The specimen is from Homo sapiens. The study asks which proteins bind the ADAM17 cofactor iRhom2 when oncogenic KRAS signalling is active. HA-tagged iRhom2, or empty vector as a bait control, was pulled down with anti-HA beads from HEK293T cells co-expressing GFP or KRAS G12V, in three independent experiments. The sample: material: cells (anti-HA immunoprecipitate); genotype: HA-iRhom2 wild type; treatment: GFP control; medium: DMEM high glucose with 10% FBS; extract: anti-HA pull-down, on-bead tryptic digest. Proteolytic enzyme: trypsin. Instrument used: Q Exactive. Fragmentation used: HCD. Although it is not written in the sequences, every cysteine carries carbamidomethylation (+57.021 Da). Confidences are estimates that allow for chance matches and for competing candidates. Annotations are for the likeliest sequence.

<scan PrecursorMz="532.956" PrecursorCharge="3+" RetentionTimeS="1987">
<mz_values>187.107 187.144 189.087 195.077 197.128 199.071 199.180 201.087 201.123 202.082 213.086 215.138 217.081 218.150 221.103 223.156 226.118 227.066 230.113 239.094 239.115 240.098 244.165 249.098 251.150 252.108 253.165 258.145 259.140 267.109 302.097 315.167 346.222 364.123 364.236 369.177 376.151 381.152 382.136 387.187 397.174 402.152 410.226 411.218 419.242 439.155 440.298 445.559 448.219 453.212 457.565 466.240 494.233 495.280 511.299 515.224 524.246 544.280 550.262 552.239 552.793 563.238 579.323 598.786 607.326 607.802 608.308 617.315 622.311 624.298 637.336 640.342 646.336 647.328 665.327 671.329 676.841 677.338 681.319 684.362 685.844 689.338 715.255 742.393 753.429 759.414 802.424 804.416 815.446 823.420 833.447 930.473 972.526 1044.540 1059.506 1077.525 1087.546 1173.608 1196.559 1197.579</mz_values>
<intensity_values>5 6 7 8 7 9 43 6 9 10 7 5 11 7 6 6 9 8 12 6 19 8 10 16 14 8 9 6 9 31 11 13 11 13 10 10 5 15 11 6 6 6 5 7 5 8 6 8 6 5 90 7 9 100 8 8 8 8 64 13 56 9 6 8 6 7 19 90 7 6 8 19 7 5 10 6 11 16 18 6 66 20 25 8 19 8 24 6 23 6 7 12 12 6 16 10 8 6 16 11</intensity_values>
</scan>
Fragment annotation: 453.212 -> y3; 550.262 -> y4; 410.226 -> y6^2+; 495.280 -> y8^2+; 552.793 -> y9^2+; 617.315 -> y10^2+; 685.844 -> y11^2+; 457.565 -> y11^3+; 742.393 -> y12^2+; 364.236 -> b3; 608.308 -> b5; 665.327 -> b6; 689.338 -> y5-NH3; 802.424 -> y6-NH3; 972.526 -> y8-NH3; 1087.546 -> y9-NH3; 544.280 -> y9-NH3^2+; 676.841 -> y11-H2O^2+; 677.338 -> y11-NH3^2+; 346.222 -> b3-H2O; 199.180 -> a2; 223.156 -> internal-IH-CO; 239.115 -> internal-HE-CO; 249.098 -> internal-HE-H2O; 251.150 -> internal-IH; 267.109 -> internal-HE; 302.097 -> internal-EDG; 364.123 -> internal-HED-H2O; 376.151 -> internal-PYD; 382.136 -> internal-HED; 439.155 -> internal-HEDG; 440.298 -> internal-GIIR
Leading candidate: LIHEDGIIRPYDR - 99%
Modifications: none; Theoretical neutral mass: 1595.8420 Da; Intensity explained: 57%; Measured neutral mass: 1595.846 Da